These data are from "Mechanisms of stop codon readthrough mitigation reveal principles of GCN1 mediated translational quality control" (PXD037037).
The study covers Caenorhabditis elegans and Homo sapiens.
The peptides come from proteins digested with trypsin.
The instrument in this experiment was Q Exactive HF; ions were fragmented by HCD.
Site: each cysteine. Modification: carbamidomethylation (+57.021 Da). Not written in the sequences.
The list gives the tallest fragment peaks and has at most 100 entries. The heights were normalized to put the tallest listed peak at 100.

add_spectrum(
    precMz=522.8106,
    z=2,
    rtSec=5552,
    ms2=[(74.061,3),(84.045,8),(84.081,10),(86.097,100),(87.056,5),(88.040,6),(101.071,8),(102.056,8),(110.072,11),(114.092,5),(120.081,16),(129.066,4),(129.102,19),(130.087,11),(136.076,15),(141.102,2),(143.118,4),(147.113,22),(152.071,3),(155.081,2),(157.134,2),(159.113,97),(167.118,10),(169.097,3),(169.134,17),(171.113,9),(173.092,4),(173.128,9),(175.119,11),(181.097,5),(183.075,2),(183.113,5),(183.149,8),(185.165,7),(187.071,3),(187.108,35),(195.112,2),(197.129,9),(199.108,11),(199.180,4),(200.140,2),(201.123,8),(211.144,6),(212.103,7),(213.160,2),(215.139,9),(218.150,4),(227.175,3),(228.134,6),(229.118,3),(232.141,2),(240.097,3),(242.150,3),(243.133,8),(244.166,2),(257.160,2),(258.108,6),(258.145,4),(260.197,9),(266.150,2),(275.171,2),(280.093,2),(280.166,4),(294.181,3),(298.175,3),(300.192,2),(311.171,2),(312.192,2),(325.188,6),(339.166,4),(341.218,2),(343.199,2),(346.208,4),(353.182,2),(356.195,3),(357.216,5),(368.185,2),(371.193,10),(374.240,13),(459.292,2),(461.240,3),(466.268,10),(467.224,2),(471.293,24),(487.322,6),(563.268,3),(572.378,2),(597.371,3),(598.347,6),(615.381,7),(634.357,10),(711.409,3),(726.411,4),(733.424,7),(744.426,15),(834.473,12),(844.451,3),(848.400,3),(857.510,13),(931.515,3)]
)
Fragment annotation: 74.061 (imm. T); 84.081 (imm. K-17); 86.097 (imm. L/I); 87.056 (imm. N); 129.102 (y1-18); 130.087 (y1-17); 136.076 (imm. Y); 147.113 (y1); 183.149 (a2); 211.144 (b2); 260.197 (y2); 280.166 (PTV-18 internal); 294.181 (b3-18); 298.175 (PTV internal); 312.192 (b3); 325.188 (PNL internal); 357.216 (y3-17); 374.240 (y3); 461.240 (PTVY internal); 466.268 (y8^2+); 471.293 (y4); 634.357 (y5); 733.424 (y6); 834.473 (y7)
Proposed sequence: LPTVYPNLK
Conf.: 0.99
Chemical formula: C50H81N11O13; Precursor error: +4.9 ppm; Intensity explained: 38%; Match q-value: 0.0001; Measured neutral mass: 1043.607 Da
Probable second peptide in the scan: SVIEQLNLK (2+, m/z 522.31): 187.108 (b2); 300.192 (b3); 487.322 (y4); 615.381 (y5); 744.426 (y6); 857.510 (y7)